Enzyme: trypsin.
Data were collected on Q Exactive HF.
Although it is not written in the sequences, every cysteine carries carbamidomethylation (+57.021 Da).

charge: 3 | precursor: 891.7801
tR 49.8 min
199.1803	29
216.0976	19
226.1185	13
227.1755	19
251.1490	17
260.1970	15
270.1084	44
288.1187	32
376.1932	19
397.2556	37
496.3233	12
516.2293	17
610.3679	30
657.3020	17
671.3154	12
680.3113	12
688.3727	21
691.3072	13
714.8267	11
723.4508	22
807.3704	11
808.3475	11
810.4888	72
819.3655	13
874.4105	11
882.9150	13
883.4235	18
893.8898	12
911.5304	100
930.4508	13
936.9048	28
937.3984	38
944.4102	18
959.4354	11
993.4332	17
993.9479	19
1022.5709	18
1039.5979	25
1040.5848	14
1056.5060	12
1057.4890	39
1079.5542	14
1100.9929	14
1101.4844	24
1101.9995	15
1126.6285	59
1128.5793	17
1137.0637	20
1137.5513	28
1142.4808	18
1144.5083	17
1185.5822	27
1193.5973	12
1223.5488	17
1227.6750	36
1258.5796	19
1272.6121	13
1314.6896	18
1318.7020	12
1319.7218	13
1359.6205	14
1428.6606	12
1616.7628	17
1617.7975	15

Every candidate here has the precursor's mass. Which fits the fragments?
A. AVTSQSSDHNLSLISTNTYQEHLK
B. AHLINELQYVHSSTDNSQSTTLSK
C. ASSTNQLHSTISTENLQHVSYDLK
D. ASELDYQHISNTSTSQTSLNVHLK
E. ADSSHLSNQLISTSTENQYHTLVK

Choose D, ASELDYQHISNTSTSQTSLNVHLK.

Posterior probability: 90%
Ion assignments:
- y8, 911.5304
- y7, 810.4888
- y10, 1126.6285
- b3-H2O, 270.1084
- b9, 1057.4890
- y3, 397.2556
- y11, 1227.6750
- b3, 288.1187
- y5, 610.3679
- y9, 1039.5979
- y6, 723.4508
- y20(2+), 1137.0637
- b11, 1258.5796
- internal-NT, 216.0976
- y9-NH3, 1022.5709
- b8, 944.4102
- y12, 1314.6896
- b10, 1144.5083
- b5, 516.2293
- internal-HI, 251.1490
- y2, 260.1970
- b12, 1359.6205
- y19(2+), 1079.5542
- b12-H2O(2+), 671.3154
- b12(2+), 680.3113
- y21(2+), 1193.5973
- y4, 496.3233
- b13-H2O, 1428.6606
- b13-H2O(2+), 714.8267